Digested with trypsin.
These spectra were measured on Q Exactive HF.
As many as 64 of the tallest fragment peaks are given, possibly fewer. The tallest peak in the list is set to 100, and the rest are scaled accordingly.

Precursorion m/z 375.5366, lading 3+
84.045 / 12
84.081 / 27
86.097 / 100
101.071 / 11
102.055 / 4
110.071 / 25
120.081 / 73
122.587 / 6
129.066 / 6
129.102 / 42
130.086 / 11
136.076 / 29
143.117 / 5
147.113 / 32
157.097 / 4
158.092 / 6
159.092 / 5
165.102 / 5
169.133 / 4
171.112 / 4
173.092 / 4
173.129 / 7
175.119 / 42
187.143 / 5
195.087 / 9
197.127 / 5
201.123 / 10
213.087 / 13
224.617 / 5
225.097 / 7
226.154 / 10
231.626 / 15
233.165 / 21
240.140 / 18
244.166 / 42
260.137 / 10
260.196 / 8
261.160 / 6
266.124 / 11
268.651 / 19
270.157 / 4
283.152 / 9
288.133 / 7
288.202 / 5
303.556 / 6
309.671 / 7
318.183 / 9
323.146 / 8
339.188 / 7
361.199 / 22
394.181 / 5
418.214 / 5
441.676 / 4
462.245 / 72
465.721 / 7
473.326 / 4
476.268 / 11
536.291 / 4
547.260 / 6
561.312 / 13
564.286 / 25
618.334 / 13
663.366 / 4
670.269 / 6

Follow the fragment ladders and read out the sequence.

The precursor, m/z 375.5366 with charge state 3+, has neutral mass 1123.588 Da.

Reading from the C-terminal end, the y series starts at water plus a proton (19.018):
y1 175.119: +156.101 = R
y2 361.199: +186.080 = W
y3 462.245: +101.046 = T
y4 561.312: +99.067 = V
y5 618.334: +57.022 = G
From the final y ion to the whole peptide (MH+): 506.26 = an unresolved gap

With a proton (1.007) as the starting point, the b ladder from the N-terminus reads:
b(n) 129.066: +128.059 = a gap consistent with Q, or A + G
b(n) 266.124: +137.058 = H
b(n) 394.181: +128.057 = Q
b(n) 564.286: +170.105 = a gap consistent with A + V, or G + L/I

Across the two ladders, b 394.181 to the complement of y 618.334: 113.09 = L/I

Together the steps give [128.059 Da]HQLGVTWR, with each open stretch written as its mass. L stands for leucine or isoleucine, which have the same mass.

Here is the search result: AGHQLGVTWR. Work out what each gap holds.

128.059 Da is AG, whose residues add up to 128.059.
Calculated mass 1123.589 Da; observed 1123.588 Da.

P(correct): 99%
Assigned peaks: {"84.05": "Imm-Q-NH3", "86.10": "Imm-L/I", "101.07": "a2+", "110.07": "Imm-H", "129.07": "b2+", "129.10": "internal-GV-CO", "143.12": "internal-LG-CO", "157.10": "internal-GV", "158.09": "y1-NH3+", "159.09": "Imm-W", "171.11": "internal-LG", "173.13": "internal-VT-CO", "175.12": "y1+", "195.09": "internal-GH", "201.12": "internal-VT", "231.63": "y3++", "260.14": "internal-TW-CO", "266.12": "b3+", "288.13": "internal-TW", "309.67": "y5++", "323.15": "internal-GHQ", "361.20": "y2+", "394.18": "b4+", "462.25": "y3+", "536.29": "a6+", "547.26": "b6-NH3+", "561.31": "y4+", "564.29": "b6+", "618.33": "y5+"}